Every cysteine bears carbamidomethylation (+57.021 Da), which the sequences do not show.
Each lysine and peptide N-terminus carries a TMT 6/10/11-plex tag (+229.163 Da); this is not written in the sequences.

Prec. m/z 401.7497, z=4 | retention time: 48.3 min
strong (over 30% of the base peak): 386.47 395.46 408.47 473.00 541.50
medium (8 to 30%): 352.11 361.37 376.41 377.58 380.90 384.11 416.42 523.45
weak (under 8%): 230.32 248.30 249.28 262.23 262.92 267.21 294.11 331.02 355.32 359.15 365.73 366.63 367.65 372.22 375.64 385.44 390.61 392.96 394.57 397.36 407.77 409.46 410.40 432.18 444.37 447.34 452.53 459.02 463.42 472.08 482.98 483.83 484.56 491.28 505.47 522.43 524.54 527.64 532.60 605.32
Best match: KIDEHFK, probability 0.99
PTMs: only the fixed ones; Monoisotopic mass: 1602.9702 Da; Bonds covered: 4 of 6; Neutral mass: 1602.970 Da; Order not fixed by the main ion series: K1-D3
Fragment ions: 361.37 [b5+++], 376.41 [y1], 377.58 [y1 isotope], 395.46 [y4++], 408.47 [b3++], 473.00 [b4++], 523.45 [y2], 524.54 [y2 isotope], 541.50 [b5++]

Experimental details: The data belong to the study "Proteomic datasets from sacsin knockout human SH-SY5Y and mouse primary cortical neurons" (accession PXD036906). The sample was taken from Mus musculus. The peptides come from proteins digested with trypsin. Method used for fragmentation: CID. Expect fragment mass errors of up to 0.5 m/z.